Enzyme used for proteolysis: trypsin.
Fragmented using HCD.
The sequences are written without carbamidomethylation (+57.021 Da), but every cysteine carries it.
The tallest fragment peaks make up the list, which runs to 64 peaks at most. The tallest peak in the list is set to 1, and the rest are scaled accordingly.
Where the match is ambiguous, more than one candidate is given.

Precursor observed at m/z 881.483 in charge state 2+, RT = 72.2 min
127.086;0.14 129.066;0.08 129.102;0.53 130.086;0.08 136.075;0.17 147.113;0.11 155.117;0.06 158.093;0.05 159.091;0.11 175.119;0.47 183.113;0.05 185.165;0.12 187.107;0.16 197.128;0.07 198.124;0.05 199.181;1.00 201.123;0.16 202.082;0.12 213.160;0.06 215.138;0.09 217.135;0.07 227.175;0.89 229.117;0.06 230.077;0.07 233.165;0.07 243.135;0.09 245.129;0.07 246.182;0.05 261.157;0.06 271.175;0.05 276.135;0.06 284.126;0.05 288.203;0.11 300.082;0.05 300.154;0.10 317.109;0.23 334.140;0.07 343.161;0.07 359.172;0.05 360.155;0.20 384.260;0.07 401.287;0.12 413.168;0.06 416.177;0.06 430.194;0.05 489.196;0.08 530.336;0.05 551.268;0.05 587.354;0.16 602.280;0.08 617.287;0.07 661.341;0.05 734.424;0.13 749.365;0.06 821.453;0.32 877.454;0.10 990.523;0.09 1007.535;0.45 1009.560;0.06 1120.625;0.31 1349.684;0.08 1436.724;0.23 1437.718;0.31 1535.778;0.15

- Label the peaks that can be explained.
  158.09 is y1-NH3, 159.09 is imm. W, 175.12 is y1, 185.17 is internal LV-CO, 187.11 is internal VS, 199.18 is a2, 201.12 is internal DL-CO, 202.08 is internal SN, 213.16 is internal LV, 215.14 is internal EL-CO, 227.18 is b2, 229.12 is internal DL, 230.08 is internal ND, 243.14 is internal EL, 271.18 is y2-NH3, 288.20 is y2, 300.15 is internal GEL, 317.11 is internal SND, 334.14 is internal FGE, 343.16 is internal NDL, 384.26 is y3-NH3, 401.29 is y3, 416.18 is internal VSND, 430.19 is internal SNDL, 530.34 is y4, 587.35 is y5, 734.42 is y6, 821.45 is y7, 1007.54 is y8, 1120.63 is y9, 1349.68 is y11, 1436.72 is y12, 1437.72 is y12 M+1, 1535.78 is y13

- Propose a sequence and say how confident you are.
  LLVSNDLWSFGELLR
Confidence: near certain

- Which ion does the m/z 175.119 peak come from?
  For m/z 175.119, the assignment is y1: the last residue (R), charge 1+.